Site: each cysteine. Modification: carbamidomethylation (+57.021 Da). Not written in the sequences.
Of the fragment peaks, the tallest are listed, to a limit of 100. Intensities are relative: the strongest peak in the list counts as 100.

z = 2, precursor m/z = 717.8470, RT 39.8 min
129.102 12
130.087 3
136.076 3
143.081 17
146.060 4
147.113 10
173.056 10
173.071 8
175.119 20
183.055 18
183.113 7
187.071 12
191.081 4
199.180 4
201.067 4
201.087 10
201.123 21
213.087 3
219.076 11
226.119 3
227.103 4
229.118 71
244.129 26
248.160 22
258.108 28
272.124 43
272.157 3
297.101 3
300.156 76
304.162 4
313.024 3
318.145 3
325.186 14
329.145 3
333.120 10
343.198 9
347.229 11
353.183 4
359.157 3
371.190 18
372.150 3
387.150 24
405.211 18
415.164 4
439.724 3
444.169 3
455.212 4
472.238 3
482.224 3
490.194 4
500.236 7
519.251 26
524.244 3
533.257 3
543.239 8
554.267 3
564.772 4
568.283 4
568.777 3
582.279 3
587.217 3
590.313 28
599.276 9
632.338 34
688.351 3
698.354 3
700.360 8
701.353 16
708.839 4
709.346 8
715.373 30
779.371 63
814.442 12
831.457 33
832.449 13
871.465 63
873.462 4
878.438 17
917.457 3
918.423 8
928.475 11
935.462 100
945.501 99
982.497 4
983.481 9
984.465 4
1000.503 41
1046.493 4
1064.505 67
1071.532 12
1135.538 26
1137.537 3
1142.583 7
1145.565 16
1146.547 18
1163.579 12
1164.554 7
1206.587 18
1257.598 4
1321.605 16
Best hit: IDAAEGVM[Oxidation]LNTER
Confidence in the match: high
Could also be: n/a
Modified residues: oxidation on M8
Calculated monoisotopic mass: 1433.6820 Da
Mass error: -1.8 ppm
Protein match: 116 kDa U5 small nuclear ribonucleoprotein component (EFTUD2, Q15029)
Neutral mass: 1433.679 Da
Order not fixed by the main ion series: none
Fragment assignments:
  143.081 int(AA)
  175.119 y1
  187.071 int(DA)
  201.087 int(AE)
  201.123 a2
  229.118 b2
  258.108 int(DAA)
  272.124 int(AAE)
  272.157 a3
  300.156 b3
  304.162 y2
  329.145 int(AAEG)
  343.198 a4
  353.183 b4-H2O
  371.190 b4
  387.150 int(DAAE)
  405.211 y3
  439.724 y7++
  472.238 a5
  482.224 b5-H2O
  500.236 b5
  519.251 y4
  524.244 y9-NH3++
  632.338 y5
  708.839 precursor-H2O++
  715.373 y6-CH4SO
  779.371 y6
  814.442 y7-CH4SO
  871.465 y8-CH4SO
  878.438 y7
  917.457 y8-H2O
  935.462 y8
  1000.503 y9-CH4SO
  1046.493 y9-H2O
  1064.505 y9
  1135.538 y10
  1142.583 y11-CH4SO
  1206.587 y11
  1321.605 y12

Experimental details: Organism(s): Homo sapiens. Spectra were acquired by HCD fragmentation.